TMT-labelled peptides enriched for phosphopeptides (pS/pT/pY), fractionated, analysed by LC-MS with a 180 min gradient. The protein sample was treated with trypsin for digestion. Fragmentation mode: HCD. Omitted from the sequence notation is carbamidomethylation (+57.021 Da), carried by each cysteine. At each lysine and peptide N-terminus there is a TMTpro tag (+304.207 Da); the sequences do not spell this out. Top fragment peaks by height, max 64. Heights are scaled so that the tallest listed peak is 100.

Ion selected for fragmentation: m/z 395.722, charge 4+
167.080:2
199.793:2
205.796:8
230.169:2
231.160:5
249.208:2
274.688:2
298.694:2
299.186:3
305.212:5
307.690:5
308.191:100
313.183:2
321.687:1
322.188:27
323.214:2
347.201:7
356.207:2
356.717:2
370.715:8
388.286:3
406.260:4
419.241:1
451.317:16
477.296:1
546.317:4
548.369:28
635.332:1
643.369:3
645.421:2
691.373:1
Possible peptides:
* TAS(+79.97)PPPPPK	0.99
Formula: C57[13C]14H117N12[15N]4O21P; Monoisotopic mass: 1578.8668 Da; Share of listed intensity explained: 26%; Bond coverage: 5 of 8; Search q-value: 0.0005; Observed mass: 1578.859 Da
Matched peaks:
167.080:2 ?
199.793:2 ?
205.796:8 ?
230.169:2 ?
231.160:5 ?
249.208:2 ?
274.688:2 y2^2
298.694:2 ?
299.186:3 ?
305.212:5 tag ion
307.690:5 ?
308.191:100 ?
313.183:2 ?
321.687:1 ?
322.188:27 ?
323.214:2 y3^2
347.201:7 ?
356.207:2 ?
356.717:2 ?
370.715:8 ?
388.286:3 ?
406.260:4 b1
419.241:1 ?
451.317:16 y1
477.296:1 b2
546.317:4 b3-H3PO4
548.369:28 y2
635.332:1 ?
643.369:3 b4-H3PO4
645.421:2 y3
691.373:1 ?